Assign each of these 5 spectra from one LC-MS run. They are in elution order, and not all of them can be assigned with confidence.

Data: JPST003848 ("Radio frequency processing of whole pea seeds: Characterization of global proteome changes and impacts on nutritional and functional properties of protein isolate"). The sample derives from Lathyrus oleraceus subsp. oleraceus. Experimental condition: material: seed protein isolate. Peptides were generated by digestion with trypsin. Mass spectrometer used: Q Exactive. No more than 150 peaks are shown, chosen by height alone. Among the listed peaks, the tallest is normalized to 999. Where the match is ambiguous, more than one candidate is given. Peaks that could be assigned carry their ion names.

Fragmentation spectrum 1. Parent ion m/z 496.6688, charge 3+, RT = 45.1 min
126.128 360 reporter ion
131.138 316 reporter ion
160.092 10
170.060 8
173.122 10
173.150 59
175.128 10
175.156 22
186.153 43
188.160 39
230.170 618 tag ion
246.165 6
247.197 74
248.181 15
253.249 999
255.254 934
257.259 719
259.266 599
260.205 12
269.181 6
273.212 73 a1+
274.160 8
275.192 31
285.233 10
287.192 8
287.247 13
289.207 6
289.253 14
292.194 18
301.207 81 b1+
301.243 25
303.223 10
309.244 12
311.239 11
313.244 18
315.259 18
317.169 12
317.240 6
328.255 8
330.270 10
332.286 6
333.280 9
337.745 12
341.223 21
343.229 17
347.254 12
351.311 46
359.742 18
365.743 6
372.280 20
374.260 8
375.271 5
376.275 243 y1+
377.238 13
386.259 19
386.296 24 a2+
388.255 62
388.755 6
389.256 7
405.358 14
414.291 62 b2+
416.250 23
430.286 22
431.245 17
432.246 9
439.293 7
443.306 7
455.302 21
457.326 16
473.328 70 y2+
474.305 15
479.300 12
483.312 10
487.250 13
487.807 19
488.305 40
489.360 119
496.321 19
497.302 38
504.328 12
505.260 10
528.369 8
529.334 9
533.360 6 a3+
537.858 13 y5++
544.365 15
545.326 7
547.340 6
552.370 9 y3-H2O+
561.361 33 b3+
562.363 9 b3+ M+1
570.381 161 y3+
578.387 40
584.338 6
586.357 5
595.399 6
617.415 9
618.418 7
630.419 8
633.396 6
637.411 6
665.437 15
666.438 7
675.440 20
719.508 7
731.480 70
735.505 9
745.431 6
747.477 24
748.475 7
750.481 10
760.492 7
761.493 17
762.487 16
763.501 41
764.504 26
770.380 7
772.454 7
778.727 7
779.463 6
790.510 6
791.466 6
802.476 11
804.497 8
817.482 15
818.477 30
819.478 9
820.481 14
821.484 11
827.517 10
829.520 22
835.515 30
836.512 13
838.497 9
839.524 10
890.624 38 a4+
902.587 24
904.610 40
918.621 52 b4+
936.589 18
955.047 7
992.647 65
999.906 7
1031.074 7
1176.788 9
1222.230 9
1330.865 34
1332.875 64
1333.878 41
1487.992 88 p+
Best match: (+229.16)-AIFK(+229.16)PPK(+229.16) (0.85)
Modifications: a TMT 6/10/11-plex tag on the N-terminus, a TMT 6/10/11-plex tag on K4 and a TMT 6/10/11-plex tag on K7
Organism: Pisum sativum

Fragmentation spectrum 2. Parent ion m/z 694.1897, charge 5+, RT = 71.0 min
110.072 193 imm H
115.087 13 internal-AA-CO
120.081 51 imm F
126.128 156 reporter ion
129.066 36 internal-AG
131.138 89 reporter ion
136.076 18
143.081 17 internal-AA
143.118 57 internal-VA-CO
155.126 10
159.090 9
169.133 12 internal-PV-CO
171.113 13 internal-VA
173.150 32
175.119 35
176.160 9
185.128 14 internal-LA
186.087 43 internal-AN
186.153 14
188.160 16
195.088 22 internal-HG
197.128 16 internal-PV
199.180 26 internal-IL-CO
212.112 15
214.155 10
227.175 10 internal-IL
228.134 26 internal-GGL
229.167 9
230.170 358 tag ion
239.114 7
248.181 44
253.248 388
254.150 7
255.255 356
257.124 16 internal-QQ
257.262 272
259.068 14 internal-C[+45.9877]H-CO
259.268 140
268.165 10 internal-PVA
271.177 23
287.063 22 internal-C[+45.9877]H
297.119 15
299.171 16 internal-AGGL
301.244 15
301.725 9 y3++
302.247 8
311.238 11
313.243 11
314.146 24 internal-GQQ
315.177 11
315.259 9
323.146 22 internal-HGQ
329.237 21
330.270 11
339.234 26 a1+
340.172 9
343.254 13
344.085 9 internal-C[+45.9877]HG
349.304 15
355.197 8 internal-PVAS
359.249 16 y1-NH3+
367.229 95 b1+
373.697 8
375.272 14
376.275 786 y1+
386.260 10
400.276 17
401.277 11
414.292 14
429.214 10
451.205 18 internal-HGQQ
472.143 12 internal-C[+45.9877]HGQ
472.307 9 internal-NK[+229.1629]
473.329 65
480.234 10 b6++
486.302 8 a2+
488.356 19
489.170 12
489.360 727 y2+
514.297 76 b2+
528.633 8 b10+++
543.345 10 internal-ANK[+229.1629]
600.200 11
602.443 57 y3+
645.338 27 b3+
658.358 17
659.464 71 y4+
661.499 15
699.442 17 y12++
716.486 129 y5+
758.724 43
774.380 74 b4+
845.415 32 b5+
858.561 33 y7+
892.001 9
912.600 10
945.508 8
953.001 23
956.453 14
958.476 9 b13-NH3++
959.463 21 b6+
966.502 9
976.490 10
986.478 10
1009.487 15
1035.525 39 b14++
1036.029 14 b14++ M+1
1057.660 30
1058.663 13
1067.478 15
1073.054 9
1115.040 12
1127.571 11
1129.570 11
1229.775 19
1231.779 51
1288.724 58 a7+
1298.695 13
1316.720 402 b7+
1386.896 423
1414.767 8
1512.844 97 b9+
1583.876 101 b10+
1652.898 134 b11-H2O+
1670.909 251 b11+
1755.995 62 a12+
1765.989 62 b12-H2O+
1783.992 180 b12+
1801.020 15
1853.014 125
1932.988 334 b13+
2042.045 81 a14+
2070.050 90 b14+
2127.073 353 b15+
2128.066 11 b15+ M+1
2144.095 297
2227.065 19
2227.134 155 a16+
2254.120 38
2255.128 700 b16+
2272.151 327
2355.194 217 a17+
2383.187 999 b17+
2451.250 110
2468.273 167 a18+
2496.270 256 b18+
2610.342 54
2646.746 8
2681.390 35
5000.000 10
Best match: [+229.1629]-HFMEANK[+229.1629]PVASIC[+45.9877]HGQQILAAGGLLK[+229.1629] (0.90)
Organism: Pisum sativum

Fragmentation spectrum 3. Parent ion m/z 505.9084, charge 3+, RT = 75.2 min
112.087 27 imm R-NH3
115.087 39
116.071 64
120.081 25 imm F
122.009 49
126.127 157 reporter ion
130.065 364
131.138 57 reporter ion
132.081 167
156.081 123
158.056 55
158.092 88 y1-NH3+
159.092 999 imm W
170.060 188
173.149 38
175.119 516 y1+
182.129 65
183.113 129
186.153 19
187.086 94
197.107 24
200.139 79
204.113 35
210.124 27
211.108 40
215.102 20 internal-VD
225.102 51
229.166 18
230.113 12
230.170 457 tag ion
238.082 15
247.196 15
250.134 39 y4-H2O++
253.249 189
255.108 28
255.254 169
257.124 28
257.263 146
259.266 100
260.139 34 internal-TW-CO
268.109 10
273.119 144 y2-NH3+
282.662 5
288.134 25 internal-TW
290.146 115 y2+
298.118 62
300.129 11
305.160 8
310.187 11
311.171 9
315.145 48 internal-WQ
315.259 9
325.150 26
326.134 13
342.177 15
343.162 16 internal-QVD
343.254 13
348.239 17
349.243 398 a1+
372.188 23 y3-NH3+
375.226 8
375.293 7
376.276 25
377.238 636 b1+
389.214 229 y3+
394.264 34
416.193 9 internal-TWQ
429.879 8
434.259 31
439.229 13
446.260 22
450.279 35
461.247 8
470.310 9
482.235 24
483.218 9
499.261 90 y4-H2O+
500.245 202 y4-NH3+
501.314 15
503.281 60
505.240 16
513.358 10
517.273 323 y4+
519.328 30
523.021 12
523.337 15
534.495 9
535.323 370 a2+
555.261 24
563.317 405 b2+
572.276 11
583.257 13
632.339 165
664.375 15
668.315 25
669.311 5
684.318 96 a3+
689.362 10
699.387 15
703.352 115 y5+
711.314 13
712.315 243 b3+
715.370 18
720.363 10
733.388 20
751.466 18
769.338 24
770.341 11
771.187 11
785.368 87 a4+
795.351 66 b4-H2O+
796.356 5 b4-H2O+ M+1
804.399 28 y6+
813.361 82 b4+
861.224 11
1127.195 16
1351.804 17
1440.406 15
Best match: [+229.1629]-FWC[+45.9877]TWQVDR (0.90)
Organism: Pisum sativum

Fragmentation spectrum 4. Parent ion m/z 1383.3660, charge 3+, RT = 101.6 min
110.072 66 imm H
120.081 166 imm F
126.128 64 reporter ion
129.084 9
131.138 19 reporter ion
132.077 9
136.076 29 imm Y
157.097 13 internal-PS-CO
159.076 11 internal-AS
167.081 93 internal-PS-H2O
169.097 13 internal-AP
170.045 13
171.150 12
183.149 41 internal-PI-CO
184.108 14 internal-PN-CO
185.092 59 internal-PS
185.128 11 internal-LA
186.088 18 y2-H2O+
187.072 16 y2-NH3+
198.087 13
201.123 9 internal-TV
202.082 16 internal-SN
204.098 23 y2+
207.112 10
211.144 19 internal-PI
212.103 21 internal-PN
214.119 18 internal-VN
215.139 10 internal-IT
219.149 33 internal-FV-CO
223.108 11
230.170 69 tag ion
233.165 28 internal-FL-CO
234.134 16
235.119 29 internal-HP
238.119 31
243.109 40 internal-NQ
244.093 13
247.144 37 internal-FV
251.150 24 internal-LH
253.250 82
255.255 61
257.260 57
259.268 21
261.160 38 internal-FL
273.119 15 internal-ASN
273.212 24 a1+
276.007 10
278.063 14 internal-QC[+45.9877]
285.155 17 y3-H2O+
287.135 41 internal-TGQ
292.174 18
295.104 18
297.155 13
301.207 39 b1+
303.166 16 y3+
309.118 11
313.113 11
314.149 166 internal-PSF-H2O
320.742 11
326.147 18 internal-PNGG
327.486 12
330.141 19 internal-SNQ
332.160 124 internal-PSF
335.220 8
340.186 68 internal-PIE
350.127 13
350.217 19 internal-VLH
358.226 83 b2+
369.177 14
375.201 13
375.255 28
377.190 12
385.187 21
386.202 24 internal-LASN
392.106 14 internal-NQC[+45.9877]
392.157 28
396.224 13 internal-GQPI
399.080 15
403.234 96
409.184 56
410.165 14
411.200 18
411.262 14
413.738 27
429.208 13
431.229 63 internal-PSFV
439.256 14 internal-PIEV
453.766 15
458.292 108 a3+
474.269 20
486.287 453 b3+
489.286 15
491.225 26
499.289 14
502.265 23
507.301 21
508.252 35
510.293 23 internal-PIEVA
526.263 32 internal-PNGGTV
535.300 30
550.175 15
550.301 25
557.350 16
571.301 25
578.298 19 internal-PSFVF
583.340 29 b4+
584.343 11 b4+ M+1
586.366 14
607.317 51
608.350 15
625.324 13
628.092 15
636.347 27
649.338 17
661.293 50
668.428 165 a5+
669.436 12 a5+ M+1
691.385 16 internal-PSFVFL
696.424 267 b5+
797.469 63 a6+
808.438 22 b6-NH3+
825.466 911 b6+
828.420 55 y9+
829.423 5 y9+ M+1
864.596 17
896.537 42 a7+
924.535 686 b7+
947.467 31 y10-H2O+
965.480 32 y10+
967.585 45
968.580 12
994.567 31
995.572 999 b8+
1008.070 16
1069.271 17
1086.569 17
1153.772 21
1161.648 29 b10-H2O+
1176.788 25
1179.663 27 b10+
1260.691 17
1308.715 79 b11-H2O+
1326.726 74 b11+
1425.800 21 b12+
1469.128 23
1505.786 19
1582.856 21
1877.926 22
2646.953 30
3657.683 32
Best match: [+229.1629]-AGQPIEVAPSFVFLASNQC[+45.9877]SSYITGQVLHPNGGTVVNA (0.90)
Organism: Pisum sativum

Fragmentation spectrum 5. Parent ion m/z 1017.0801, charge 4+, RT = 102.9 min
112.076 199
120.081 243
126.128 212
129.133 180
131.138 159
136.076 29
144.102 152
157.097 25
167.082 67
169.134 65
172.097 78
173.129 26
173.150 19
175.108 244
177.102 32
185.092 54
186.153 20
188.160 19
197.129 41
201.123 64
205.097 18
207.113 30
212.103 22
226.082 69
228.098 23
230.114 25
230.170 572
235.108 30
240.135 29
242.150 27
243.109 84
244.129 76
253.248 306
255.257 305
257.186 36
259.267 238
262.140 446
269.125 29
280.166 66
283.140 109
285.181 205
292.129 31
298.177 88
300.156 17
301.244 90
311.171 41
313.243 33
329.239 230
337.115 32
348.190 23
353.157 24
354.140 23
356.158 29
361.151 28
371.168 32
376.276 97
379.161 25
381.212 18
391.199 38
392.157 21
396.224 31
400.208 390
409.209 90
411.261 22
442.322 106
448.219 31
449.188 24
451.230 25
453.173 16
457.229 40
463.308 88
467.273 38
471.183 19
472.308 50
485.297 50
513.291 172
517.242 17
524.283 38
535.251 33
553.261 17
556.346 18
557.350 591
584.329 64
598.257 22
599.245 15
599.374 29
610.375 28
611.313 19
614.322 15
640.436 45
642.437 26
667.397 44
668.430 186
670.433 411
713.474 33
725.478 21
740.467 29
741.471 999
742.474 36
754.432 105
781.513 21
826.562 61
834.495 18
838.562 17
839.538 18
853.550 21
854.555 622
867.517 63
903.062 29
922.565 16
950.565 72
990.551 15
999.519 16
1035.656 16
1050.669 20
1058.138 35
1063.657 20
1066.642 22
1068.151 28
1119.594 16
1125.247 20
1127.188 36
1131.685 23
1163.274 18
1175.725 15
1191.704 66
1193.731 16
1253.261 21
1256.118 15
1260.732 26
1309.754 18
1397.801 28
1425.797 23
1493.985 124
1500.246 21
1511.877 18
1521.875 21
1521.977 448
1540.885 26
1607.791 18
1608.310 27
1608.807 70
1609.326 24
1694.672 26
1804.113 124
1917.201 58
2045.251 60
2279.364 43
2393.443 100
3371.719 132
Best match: unidentified